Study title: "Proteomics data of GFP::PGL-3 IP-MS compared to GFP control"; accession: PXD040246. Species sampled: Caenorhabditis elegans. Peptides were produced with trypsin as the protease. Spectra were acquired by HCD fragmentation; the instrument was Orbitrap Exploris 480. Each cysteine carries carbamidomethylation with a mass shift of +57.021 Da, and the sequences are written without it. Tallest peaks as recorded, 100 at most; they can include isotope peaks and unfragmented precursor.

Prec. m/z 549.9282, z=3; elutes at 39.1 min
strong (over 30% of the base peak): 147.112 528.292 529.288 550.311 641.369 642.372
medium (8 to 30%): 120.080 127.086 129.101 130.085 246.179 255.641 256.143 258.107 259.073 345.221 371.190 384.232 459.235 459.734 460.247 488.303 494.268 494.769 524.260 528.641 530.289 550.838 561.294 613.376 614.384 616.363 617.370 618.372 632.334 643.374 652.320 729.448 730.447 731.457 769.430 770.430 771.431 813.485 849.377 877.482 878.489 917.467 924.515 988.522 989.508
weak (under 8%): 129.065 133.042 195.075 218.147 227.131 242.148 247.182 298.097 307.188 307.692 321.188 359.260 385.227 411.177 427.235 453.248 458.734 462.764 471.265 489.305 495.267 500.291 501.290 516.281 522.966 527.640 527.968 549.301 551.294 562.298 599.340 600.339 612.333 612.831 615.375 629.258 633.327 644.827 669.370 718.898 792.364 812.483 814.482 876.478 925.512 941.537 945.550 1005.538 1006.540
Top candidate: CHLLQFGCATN[Deamidated]GLR
Confidence: very likely, 90%
Not ruled out: none in contention
PTMs: deamidation on N11
Molecular formula: C69H110N22O21S2
Explained intensity: 11%
Species: Caenorhabditis elegans
Order taken from the database: C1-H2, G12-R14
Identified fragments:
- 120.080: Imm-F
- 133.042: a1
- 298.097: b2
- 345.221: y3
- 411.177: b3
- 460.247: y4
- 524.260: b4
- 561.294: y5
- 562.298: y5 iso1
- 632.334: y6
- 652.320: b5
- 792.364: y7
- 849.377: y8